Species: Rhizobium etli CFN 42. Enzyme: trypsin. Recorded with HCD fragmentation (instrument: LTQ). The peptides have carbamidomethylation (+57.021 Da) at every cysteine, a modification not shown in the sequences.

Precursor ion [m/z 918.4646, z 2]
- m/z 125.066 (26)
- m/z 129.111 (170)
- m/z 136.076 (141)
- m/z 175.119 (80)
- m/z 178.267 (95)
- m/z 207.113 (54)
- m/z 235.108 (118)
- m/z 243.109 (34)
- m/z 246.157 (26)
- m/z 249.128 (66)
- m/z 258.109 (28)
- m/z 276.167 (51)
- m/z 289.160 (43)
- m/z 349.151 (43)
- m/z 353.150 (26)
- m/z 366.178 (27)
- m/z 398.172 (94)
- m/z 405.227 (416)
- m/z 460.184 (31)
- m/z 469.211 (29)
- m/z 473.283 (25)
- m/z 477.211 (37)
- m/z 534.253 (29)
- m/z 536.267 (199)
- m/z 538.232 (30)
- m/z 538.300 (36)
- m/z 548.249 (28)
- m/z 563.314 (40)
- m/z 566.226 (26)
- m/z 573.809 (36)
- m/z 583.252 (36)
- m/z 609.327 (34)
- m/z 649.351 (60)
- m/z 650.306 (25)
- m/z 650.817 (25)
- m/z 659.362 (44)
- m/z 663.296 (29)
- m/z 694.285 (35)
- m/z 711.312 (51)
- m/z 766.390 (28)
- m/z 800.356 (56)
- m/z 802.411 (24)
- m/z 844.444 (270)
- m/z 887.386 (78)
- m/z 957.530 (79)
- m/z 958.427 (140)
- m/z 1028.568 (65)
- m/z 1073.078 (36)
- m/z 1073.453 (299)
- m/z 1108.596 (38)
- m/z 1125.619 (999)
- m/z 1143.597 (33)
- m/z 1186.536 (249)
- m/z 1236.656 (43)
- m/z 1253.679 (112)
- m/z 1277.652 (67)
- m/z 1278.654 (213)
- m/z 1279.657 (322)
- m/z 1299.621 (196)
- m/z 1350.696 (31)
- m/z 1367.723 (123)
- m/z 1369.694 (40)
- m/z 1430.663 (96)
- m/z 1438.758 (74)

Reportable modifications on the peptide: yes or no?
No.

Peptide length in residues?
A total of 16 residues.

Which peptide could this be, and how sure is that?
YAYANQPAIGQWNLAR
Assignment confidence: 0.99
Next best: none in contention

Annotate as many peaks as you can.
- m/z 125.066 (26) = ?
- m/z 129.111 (170) = ?
- m/z 136.076 (141) = imm Y
- m/z 175.119 (80) = y1
- m/z 178.267 (95) = ?
- m/z 207.113 (54) = a2
- m/z 235.108 (118) = b2
- m/z 243.109 (34) = internal NQ
- m/z 246.157 (26) = y2
- m/z 249.128 (66) = ?
- m/z 258.109 (28) = ?
- m/z 276.167 (51) = ?
- m/z 289.160 (43) = ?
- m/z 349.151 (43) = internal YAN
- m/z 353.150 (26) = ?
- m/z 366.178 (27) = ?
- m/z 398.172 (94) = b3
- m/z 405.227 (416) = ?
- m/z 460.184 (31) = ?
- m/z 469.211 (29) = b4
- m/z 473.283 (25) = y4
- m/z 477.211 (37) = internal YANQ
- m/z 534.253 (29) = ?
- m/z 536.267 (199) = ?
- m/z 538.232 (30) = ?
- m/z 538.300 (36) = ?
- m/z 548.249 (28) = ?
- m/z 563.314 (40) = y10^2+
- m/z 566.226 (26) = b5-NH3
- m/z 573.809 (36) = ?
- m/z 583.252 (36) = b5
- m/z 609.327 (34) = ?
- m/z 649.351 (60) = ?
- m/z 650.306 (25) = ?
- m/z 650.817 (25) = ?
- m/z 659.362 (44) = y5
- m/z 663.296 (29) = ?
- m/z 694.285 (35) = b6-NH3
- m/z 711.312 (51) = b6
- m/z 766.390 (28) = ?
- m/z 800.356 (56) = ?
- m/z 802.411 (24) = ?
- m/z 844.444 (270) = y7
- m/z 887.386 (78) = ?
- m/z 957.530 (79) = y8
- m/z 958.427 (140) = ?
- m/z 1028.568 (65) = y9
- m/z 1073.078 (36) = ?
- m/z 1073.453 (299) = ?
- m/z 1108.596 (38) = y10-NH3
- m/z 1125.619 (999) = y10
- m/z 1143.597 (33) = ?
- m/z 1186.536 (249) = ?
- m/z 1236.656 (43) = y11-NH3
- m/z 1253.679 (112) = y11
- m/z 1277.652 (67) = ?
- m/z 1278.654 (213) = ?
- m/z 1279.657 (322) = ?
- m/z 1299.621 (196) = ?
- m/z 1350.696 (31) = y12-NH3
- m/z 1367.723 (123) = y12
- m/z 1369.694 (40) = ?
- m/z 1430.663 (96) = ?
- m/z 1438.758 (74) = y13